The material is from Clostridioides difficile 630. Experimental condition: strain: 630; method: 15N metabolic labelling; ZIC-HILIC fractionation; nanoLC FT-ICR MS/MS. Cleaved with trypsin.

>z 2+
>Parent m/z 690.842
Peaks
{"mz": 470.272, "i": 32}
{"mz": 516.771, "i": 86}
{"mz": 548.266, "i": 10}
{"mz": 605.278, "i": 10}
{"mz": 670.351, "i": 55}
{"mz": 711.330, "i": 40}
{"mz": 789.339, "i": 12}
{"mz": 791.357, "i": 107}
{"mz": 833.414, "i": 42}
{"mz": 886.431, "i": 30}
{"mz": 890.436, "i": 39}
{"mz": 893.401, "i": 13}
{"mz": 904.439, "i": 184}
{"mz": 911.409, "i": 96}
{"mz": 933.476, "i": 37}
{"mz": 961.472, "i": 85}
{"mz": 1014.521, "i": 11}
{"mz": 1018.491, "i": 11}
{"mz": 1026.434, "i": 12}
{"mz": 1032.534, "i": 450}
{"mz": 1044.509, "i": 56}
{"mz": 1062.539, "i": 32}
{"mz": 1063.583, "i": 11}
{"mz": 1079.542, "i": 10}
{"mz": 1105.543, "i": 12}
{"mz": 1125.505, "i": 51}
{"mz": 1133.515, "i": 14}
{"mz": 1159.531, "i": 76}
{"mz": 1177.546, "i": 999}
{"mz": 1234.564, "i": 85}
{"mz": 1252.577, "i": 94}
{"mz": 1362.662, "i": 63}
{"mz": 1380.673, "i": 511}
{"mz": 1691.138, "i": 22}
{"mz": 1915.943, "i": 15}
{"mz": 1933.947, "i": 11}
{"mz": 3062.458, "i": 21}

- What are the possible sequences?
  * VRVDAEYGATDGK, probability 0.99

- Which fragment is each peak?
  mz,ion
548.266,y6
711.330,y7
911.409,y9
1026.434,y10
1125.505,y11
470.272,b4
670.351,b6
833.414,b7
890.436,b8
961.472,b9
1177.546,b11
1234.564,b12
893.401,y9-H2O
1044.509,b10-H2O
1159.531,b11-H2O
933.476,a9
1380.673,precursor

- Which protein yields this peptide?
  Rubrerythrin (CD630_15240, Q18C45), residues 126 to 138; the same sequence is also encoded elsewhere (other genes: 1).